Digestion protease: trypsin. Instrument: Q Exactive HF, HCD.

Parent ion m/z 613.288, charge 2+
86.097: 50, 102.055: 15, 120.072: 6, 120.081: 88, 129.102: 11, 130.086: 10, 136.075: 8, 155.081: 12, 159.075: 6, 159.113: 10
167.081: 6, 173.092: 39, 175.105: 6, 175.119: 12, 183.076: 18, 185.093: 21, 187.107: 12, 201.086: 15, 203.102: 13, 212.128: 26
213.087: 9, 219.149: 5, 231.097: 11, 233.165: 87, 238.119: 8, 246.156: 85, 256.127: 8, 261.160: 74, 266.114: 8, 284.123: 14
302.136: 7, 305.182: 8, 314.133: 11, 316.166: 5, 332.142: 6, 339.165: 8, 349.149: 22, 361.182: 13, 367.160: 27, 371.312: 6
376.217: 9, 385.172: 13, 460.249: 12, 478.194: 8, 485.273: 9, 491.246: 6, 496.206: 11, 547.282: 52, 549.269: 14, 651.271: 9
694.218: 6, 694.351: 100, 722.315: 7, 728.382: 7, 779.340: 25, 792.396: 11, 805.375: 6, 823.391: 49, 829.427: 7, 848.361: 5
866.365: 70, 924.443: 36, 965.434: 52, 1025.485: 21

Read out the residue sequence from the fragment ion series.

The 2+ precursor ion, m/z 613.288, has neutral mass 1224.561 Da.

With water plus a proton (19.018) as the starting point, the y ladder from the C-terminus reads:
y1 175.119: +156.101 = R
y2 246.156: +71.037 = A
y3 361.182: +115.026 = D
y4 460.249: +99.067 = V
y5 547.282: +87.033 = S
y6 694.351: +147.069 = F
y7 823.391: +129.040 = E
y8 924.443: +101.052 = T
y9 1025.485: +101.042 = T
Remaining mass between the last y ion and MH+: 200.08 = a gap consistent with A + E

In the b series, reading runs from the N-terminus and begins at a proton (1.007):
b2 201.086: +200.079 = a gap consistent with A + E
b3 302.136: +101.050 = T

So far the sequence reads (200.079 Da)TTEFSVDAR, with masses in place of the unread parts.

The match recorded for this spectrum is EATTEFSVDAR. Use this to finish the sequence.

200.079 = EA (calculated 200.080)
Total: 1224.562 Da calculated, 1224.561 Da from the precursor.

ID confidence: 0.99
Annotation: y6 at 694.351 | imm. F at 120.081 | y2 at 246.156 | y5 at 547.282 | y7 at 823.391 | a2 at 173.092 | y8 at 924.443 | int(TT-H2O) at 185.093 | y9 at 1025.485 | b2-H2O at 183.076 | b2 at 201.086 | a1 at 102.055 | b3-H2O at 284.123 | int(TT) at 203.102 | b4-H2O at 385.172 | y3 at 361.182 | int(SV) at 187.107 | y1 at 175.119 | y4 at 460.249 | int(TE) at 231.097 | int(TTE-H2O) at 314.133 | int(SV-CO) at 159.113 | int(TE-H2O) at 213.087 | y6-NH3++ at 339.165 | b3 at 302.136 | y7-H2O at 805.375 | int(TTE) at 332.142